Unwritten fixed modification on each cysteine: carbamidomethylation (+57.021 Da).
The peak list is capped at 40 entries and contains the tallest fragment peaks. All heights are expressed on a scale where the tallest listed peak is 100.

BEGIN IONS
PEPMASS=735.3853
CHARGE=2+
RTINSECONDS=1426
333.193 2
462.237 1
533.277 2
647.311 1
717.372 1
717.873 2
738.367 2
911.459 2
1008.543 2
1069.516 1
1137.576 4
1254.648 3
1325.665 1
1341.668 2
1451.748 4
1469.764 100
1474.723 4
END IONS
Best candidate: KSSSGLTYIAEWK
Conf.: fairly confident
Monoisotopic mass: 1468.7562 Da
Intensity explained: 86%
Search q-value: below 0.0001
Protein's organism: Homo sapiens
Residues the ladder does not order: S3-I9, W12-K13
Peak labels: prec (1469.76) | b11 (1137.58) | y11 (1254.65) | b10 (1008.54) | y4 (533.28) | y12 (1341.67) | y2 (333.19) | y3 (462.24)

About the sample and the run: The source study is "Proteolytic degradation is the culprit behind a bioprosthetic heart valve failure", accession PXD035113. The sample comes from Homo sapiens. Proteins were subjected to digestion with trypsin. Measurements were performed with maXis as the instrument.